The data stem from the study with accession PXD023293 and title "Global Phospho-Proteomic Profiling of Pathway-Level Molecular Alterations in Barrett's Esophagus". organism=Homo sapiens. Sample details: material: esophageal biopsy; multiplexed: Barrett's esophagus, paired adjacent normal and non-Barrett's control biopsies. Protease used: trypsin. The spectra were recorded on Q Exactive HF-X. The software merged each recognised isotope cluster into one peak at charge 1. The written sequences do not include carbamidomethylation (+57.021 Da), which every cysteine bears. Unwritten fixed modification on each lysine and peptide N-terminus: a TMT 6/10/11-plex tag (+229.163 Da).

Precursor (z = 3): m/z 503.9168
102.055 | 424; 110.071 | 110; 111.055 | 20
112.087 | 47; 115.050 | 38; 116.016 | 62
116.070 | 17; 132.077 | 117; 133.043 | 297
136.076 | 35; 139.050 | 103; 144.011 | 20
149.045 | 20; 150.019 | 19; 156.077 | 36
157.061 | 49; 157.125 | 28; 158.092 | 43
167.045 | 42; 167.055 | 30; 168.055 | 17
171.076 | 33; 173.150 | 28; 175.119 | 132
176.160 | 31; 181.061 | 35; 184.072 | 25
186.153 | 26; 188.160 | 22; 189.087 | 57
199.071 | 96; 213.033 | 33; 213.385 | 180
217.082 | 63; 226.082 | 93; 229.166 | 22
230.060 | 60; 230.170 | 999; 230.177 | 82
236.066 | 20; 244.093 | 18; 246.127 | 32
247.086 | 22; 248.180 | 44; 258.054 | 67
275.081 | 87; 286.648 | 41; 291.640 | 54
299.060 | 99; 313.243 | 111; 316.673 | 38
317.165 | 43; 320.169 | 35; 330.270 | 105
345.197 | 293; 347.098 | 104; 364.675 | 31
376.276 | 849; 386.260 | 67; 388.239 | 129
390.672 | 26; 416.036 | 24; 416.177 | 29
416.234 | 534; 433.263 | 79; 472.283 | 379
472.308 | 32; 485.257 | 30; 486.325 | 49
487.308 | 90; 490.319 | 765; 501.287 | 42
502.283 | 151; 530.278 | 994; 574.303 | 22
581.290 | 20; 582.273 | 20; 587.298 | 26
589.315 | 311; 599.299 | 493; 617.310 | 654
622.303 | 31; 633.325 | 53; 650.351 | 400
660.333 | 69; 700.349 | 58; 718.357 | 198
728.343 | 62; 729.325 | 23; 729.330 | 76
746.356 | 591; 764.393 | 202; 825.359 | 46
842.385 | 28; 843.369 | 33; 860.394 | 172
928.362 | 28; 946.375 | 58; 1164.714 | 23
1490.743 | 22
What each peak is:
230.170 → whole tag
530.278 → b3
376.276 → y1
490.319 → y2
617.310 → b4
746.356 → b5
416.234 → b2
599.299 → b4-H2O
102.055 → imm(E)
650.351 → y3
589.315 → a4
133.043 → imm(C(cam))
345.197 → b1
764.393 → y4
718.357 → a5
860.394 → b6
502.283 → a3
388.239 → a2
199.071 → internal-SE-H2O
226.082 → internal-EN-H2O
275.081 → internal-NC
217.082 → internal-SE
728.343 → b5-H2O
189.087 → internal-SE-CO
633.325 → y3-NH3
317.165 → y3-NH3^2+
843.369 → b6-NH3
472.308 → y2-H2O
842.385 → b6-H2O
729.325 → b5-NH3
247.086 → internal-NC-CO
244.093 → internal-EN
Peptide: DANSENCNK
Probability correct: 99%
Modifications: only the fixed ones
Elemental formula: C54[13C]8H102N16[15N]2O23S
Monoisotopic mass: 1508.7295 Da
Error: -0.6 ppm
Intensity explained: 71%
Bonds covered: 8 of 8
Source protein: Desmoplakin (DSP, P15924)
Protein's organism: Homo sapiens
Measured neutral mass: 1508.729 Da
Residues whose order the peaks leave open: none